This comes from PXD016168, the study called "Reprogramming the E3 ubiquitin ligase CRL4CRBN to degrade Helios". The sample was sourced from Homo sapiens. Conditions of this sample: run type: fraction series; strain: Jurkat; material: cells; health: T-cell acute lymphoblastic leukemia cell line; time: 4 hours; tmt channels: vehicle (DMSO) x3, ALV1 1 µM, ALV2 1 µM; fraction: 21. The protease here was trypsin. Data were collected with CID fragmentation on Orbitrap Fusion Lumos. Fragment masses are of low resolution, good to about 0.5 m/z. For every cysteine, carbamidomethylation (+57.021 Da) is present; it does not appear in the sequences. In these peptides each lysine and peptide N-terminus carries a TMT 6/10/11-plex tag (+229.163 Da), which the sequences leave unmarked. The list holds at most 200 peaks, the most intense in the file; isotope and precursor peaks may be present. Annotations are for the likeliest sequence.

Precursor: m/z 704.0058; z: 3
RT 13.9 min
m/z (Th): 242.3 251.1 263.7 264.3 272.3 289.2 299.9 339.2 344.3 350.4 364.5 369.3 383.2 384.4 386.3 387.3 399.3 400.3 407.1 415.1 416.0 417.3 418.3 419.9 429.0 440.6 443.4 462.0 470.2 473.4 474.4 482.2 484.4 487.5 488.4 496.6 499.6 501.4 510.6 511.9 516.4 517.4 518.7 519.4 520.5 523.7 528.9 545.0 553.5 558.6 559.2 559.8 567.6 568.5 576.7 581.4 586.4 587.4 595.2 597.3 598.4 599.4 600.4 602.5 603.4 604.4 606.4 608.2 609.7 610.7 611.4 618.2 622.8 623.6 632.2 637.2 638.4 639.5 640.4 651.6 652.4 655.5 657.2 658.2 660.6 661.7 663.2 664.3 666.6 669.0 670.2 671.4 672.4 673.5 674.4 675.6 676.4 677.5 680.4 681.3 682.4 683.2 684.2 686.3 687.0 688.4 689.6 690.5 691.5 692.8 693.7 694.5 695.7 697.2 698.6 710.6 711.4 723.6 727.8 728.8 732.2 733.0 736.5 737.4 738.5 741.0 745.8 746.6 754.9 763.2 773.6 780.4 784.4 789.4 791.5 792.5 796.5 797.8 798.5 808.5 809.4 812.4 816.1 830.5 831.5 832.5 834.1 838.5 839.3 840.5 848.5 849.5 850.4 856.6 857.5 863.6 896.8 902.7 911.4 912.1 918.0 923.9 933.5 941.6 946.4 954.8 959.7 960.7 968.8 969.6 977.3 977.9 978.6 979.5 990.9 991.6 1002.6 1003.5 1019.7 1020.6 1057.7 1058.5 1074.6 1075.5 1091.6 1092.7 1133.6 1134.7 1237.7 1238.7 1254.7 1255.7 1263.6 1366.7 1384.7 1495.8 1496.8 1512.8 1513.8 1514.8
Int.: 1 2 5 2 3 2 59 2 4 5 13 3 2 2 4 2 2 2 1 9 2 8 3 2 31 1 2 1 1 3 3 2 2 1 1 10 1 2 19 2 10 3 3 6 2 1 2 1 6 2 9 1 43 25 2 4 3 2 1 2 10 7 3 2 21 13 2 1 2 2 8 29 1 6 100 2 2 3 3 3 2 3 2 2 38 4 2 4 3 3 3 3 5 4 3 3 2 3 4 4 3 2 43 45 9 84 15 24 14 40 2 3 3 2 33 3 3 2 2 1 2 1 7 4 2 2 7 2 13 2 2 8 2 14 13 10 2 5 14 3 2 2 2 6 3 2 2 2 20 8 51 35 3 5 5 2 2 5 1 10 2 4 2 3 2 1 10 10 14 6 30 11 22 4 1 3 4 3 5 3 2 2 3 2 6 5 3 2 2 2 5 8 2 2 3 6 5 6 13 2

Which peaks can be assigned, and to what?
y3 at 417.3; y4 at 516.4; y5 at 603.4; y6 at 690.5; y7 at 791.5; y8 at 848.5; y9 at 977.3; y10 at 1091.6; y11 at 1254.7; y12++ at 692.8; y13 at 1512.8; b1 at 386.3; b3 at 598.4; b3++ at 299.9; b4++ at 364.5; b5 at 856.6; b5++ at 429.0; b6 at 1019.7; b6++ at 510.6; b7 at 1133.6; b7++ at 567.6; b8++ at 632.2; b9++ at 660.6; b15++ at 968.8; y4 13C at 517.4; y6 13C at 691.5; y8 13C at 849.5; b6 13C at 1020.6; b7 13C at 1134.7

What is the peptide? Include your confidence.
RPDEEYNEGTSSVQNR
Estimated probability: 99%

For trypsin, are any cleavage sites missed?
None.

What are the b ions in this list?
b1, b3, b4, b5, b6, b7, b8, b9 and b15.

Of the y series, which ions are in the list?
y3, y4, y5, y6, y7, y8, y9, y10, y11, y12 and y13.

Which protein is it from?
Zinc finger protein 654 (ZNF654, Q8IZM8), residues 417 to 432.